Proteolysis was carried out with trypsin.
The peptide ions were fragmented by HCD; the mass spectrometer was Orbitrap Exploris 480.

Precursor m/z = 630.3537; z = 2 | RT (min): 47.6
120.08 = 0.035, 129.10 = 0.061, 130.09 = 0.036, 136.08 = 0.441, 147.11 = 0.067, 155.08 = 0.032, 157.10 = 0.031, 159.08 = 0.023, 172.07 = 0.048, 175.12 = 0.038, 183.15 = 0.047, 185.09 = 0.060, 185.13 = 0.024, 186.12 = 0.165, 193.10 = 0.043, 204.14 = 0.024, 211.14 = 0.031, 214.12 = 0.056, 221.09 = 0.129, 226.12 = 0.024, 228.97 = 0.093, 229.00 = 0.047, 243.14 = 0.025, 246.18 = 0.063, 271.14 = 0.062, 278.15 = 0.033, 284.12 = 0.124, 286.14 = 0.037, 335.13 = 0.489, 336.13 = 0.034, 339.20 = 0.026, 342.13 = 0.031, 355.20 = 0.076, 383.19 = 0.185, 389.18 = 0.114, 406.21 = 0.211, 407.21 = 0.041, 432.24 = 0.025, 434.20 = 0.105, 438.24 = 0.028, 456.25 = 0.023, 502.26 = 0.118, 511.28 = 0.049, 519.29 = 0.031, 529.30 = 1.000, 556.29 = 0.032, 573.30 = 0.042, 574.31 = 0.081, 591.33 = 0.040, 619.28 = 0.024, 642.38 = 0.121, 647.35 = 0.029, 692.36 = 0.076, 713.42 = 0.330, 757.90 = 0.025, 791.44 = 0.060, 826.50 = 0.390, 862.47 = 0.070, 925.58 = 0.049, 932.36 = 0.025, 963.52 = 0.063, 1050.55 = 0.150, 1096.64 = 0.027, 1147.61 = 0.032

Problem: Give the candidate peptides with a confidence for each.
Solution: YGNVIAIPGEVK (99%)

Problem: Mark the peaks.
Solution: {"129.10": "y1-H2O", "130.09": "y1-NH3", "136.08": "imm(Y)", "147.11": "y1", "155.08": "int. PG", "172.07": "int. GN", "185.13": "int. IA", "186.12": "int. NV-CO", "193.10": "a2", "214.12": "int. NV", "221.09": "b2", "246.18": "y2", "271.14": "int. GNV", "284.12": "int. PGE", "286.14": "int. GEV", "335.13": "b3", "339.20": "int. AIPG", "383.19": "int. PGEV", "406.21": "a4", "432.24": "y4", "434.20": "b4", "511.28": "y5-H2O", "529.30": "y5", "642.38": "y6", "713.42": "y7", "826.50": "y8", "925.58": "y9", "1096.64": "y11"}
Probably mixed in: LPSTAVTALEMK (2+), giving b2 211.14, y2 278.15, y6 692.36, y7 791.44, y8 862.47, y9 963.52, y10 1050.55, y11 1147.61